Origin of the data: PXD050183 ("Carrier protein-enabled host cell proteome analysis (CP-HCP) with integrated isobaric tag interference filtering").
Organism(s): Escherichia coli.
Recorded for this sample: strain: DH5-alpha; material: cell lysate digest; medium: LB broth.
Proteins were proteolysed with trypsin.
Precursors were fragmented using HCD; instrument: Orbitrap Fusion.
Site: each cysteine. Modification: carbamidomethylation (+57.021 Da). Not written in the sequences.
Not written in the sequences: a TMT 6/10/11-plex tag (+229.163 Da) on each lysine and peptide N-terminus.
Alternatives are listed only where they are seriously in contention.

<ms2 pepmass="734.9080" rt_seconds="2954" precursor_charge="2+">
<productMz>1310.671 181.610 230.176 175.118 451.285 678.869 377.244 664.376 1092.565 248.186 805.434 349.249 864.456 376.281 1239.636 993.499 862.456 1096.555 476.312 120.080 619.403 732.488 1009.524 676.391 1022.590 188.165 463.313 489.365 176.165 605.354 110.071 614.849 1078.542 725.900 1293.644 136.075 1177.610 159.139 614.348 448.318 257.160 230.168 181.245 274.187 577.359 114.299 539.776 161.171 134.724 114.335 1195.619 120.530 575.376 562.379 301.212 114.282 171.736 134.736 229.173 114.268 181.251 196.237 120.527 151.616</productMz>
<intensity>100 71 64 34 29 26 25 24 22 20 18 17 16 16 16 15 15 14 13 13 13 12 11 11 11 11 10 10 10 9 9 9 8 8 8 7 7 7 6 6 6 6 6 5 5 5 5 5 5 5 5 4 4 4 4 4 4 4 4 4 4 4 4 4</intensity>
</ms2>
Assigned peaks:
m/z 175.12: y1 +R
m/z 274.19: y2 +V
m/z 664.38: y6
m/z 864.46: y8 +AE
m/z 993.50: y9 +E
m/z 1092.57: y10 +V
m/z 377.24: b1 +F
m/z 476.31: b2 +V
m/z 605.35: b3 +E
m/z 676.39: b4 +A
m/z 805.43: b5 +E
m/z 862.46: b6 +G
m/z 1009.52: b7 +F
m/z 1096.56: b8 +S
m/z 1195.62: b9 +V
m/z 257.16: y2-NH3
m/z 1078.54: b8-H2O
m/z 1177.61: b9-H2O
m/z 349.25: a1
m/z 448.32: a2
m/z 577.36: a3
m/z 725.90: precursor-H2O²⁺
m/z 120.08: immonium F
Peptide matches:
1. FVEAEGFSVVR [0.99]
Molecular formula: C65[13C]4H106N15[15N]O19
Calculated mass: 1467.7925 Da
Error: +6.1 ppm
Share of listed intensity explained: 36%
Bonds covered: 10 of 10
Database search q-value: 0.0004
Source protein: Methionine aminopeptidase (map, P0AE20)
Taxon: Escherichia coli
Stretches of unproven order: none